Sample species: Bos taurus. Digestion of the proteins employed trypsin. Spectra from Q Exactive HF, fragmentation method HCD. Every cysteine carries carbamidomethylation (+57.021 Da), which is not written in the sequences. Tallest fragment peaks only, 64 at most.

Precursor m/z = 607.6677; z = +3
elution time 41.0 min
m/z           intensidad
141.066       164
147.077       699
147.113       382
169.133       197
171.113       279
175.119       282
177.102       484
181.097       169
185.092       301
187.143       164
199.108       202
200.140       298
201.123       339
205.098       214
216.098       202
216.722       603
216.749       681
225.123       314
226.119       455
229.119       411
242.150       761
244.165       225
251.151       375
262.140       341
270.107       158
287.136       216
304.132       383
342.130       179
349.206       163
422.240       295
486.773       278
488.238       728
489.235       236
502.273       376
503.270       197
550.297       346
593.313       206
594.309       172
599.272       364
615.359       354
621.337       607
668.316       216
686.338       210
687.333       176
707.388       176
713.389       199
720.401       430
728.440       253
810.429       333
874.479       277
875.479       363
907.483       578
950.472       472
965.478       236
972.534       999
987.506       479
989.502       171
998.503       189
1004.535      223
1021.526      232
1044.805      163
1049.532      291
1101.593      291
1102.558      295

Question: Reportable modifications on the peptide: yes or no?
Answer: No, nothing to report.

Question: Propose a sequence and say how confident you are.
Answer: PAGPVQAVPPPPPAATEPK [99%]

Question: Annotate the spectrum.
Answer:
mz,ion
147.113,y1
226.119,b3
229.119,y4-NH3^2
244.165,y2
422.240,b5
550.297,b6
621.337,b7
713.389,y7
720.401,b8
810.429,y8
907.483,y9
987.506,y10-NH3
1004.535,y10
1101.593,y11

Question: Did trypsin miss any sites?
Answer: Missed sites: 0.

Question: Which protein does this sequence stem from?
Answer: Splicing factor 3A subunit 1 (SF3A1, A2VDN6), residues 2 to 20.